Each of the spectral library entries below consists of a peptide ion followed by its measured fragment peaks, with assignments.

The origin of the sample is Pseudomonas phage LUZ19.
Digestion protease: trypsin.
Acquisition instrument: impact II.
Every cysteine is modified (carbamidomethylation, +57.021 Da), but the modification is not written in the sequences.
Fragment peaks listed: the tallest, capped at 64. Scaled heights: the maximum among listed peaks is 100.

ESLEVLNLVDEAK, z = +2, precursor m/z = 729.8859
189.083 3 a2
199.068 7 b2-H2O
201.120 3 y2-NH3
215.135 2
217.078 9 b2
218.146 4 y2
228.131 2
229.114 2
243.130 14
266.146 5
284.157 6
294.146 6
295.145 2
312.153 33 b3-H2O
327.200 4 VLN internal
329.180 3 y3-H2O
330.164 18 b3
341.216 2 LNL internal
342.200 9 LEV internal
347.190 6 y3
411.222 2
413.201 4
423.187 2
427.181 2
429.233 5 SLEV internal
431.211 6 a4
440.284 2 VLNL internal
441.195 36 b4-H2O
459.206 30 b4
462.217 25 y4
494.258 2
512.266 7
522.253 3
524.306 2
530.280 6 a5
540.265 22 b5-H2O
558.276 16 b5
561.286 23 y5
565.309 3 y10(2+)
569.327 2
572.284 2
587.284 4
622.352 6
653.350 6 b6-H2O
671.360 5 b6
674.370 19 y6
721.378 3 p-NH3(2+)
731.906 9
755.393 2
771.389 4 y7-NH3
785.404 3 b7
788.413 69 y7
799.385 3
880.474 5 b8-H2O
884.474 4 y8-NH3
898.487 3 b8
901.498 100 y8
912.469 3
983.542 2 y9-NH3
1000.567 58 y9
1112.595 4 b10
1129.610 36 y10
1242.694 2 y11
1243.696 4
Match confidence: very strong, 99%

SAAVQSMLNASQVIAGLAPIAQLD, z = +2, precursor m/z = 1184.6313
183.145 10
200.099 19
211.141 13
230.110 10 b3
242.148 9 QL internal
247.125 7 y2
282.179 26 LAP internal
299.205 9
313.185 27 IAQ internal
315.163 6 VQS internal
329.180 14 b4
341.180 4
353.215 11 APIA internal
357.173 20 y3-H2O
367.193 4
375.185 15 y3
382.243 8
410.238 69 PIAQ internal
429.196 9 y4-NH3
430.172 5
446.222 15 y4
452.283 6
457.238 11 b5
481.276 20
495.326 12
500.246 6
517.239 4
523.322 37 PIAQL internal
526.262 8 b6-H2O
529.236 5
544.265 12 b6
566.365 5
586.271 5
594.360 17
613.324 5
628.276 6
639.338 11 y6-NH3
645.300 5
651.382 7
656.360 100 y6
657.299 11 b7-H2O
675.311 10 b7
700.864 7
710.367 5 y7-NH3
722.415 8
727.396 32 y7
744.367 5
764.465 5
764.892 5
770.376 6 b8-H2O
788.398 12 b8
835.500 5
854.478 5
857.427 4
885.425 5 b9-NH3
902.441 6 b9
956.455 6 b10-NH3
968.548 5 y10
973.477 19 b10
1042.483 6 b11-H2O
1060.521 5 b11
1170.561 6 b12-H2O
1188.573 5 b12
1287.638 11 b13
Match confidence: very strong, 99%